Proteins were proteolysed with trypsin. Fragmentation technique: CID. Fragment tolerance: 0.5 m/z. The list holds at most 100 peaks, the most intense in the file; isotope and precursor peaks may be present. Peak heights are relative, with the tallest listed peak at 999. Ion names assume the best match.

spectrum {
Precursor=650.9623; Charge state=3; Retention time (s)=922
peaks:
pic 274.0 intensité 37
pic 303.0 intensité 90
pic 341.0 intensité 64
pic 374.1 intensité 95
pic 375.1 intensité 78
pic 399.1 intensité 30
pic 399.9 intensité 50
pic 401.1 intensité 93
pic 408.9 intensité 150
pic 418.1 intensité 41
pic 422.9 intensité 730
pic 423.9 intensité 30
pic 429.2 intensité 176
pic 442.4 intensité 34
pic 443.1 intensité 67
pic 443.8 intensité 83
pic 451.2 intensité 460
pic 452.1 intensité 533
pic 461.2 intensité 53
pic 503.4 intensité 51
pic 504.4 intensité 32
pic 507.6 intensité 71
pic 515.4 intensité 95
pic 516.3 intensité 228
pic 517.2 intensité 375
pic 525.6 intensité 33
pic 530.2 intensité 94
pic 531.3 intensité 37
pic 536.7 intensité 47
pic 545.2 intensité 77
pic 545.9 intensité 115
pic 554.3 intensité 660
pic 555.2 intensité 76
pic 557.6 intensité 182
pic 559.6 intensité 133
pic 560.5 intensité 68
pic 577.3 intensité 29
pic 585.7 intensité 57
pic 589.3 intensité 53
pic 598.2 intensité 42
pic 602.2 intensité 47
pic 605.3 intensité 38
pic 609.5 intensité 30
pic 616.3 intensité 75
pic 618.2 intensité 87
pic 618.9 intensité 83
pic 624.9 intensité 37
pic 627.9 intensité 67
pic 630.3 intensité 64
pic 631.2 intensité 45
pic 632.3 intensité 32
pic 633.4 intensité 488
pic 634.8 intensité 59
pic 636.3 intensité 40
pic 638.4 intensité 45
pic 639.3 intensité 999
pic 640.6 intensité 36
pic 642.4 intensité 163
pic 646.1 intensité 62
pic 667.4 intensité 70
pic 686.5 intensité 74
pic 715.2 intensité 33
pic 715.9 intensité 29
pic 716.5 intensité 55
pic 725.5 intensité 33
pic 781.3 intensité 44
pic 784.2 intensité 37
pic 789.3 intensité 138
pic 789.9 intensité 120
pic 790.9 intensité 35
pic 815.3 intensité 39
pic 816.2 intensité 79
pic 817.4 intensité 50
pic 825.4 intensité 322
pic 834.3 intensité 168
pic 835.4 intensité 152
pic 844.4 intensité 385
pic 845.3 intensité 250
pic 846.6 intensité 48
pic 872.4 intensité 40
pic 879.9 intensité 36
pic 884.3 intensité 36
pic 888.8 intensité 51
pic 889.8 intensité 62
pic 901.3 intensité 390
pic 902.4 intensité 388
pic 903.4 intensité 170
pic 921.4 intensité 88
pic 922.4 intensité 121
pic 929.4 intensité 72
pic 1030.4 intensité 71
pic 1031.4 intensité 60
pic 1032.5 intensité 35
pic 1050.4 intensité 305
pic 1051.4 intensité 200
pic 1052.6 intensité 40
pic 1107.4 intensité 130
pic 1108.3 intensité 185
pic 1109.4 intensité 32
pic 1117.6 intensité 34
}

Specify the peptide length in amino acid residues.
Number of residues: 16.

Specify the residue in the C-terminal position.
The residue is arginine (R).

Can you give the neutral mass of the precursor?
Multiplying (m/z − 1.00728) by 3 gives a neutral mass of 1949.865 Da.

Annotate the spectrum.
y2+ = 303.0, y3+ = 374.1, y5+ = 618.2, y7+ = 844.4, y7++ = 422.9, y8+ = 901.3, y8++ = 451.2, y9+ = 1030.4, y10++ = 559.6, b6+ = 834.3, b7+ = 921.4, b8+ = 1050.4, b9+ = 1107.4, b9++ = 554.3, b13++ = 789.3, y7+ iso1 = 845.3, b8+ iso1 = 1051.4

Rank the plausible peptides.
[TMT6plex]-TEADSTSEGPEDEAQR
Posterior probability: 99%

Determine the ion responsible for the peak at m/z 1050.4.
That peak, m/z 1050.4, is b8+: the first 8 residues (TEADSTSE), charge 1+.

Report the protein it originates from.
Inverted formin-2 (Inf2, Q0GNC1, Mus musculus), residues 1168 to 1183.